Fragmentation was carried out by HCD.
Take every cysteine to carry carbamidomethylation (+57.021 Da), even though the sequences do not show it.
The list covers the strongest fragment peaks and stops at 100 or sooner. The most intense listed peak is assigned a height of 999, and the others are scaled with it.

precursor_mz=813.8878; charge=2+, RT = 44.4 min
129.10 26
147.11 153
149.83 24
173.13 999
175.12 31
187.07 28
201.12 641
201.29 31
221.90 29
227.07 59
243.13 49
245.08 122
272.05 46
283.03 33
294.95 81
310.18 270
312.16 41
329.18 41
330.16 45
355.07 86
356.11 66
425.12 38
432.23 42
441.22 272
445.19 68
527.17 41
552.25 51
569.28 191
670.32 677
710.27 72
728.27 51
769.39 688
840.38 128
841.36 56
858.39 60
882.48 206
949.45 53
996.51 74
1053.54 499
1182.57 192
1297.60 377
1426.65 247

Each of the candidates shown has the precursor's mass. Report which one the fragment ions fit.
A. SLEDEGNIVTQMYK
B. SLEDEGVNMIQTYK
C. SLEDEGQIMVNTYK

Pick A, SLEDEGNIVTQMYK. Per candidate, the matched b and y ions number 16 for A, 10 for B and 10 for C.

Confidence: 0.99
Identified fragments: 147.11 = y1, 310.18 = y2, 441.22 = y3, 569.28 = y4, 670.32 = y5, 769.39 = y6, 882.48 = y7, 996.51 = y8, 1053.54 = y9, 1182.57 = y10, 1297.60 = y11, 1426.65 = y12, 201.12 = b2, 330.16 = b3, 445.19 = b4, 858.39 = b8, 129.10 = y1-H2O, 552.25 = y4-NH3, 312.16 = b3-H2O, 728.27 = b7-NH3, 840.38 = b8-H2O, 841.36 = b8-NH3, 173.13 = a2, 187.07 = internal EG, 227.07 = internal ED-H2O, 243.13 = internal LE, 245.08 = internal ED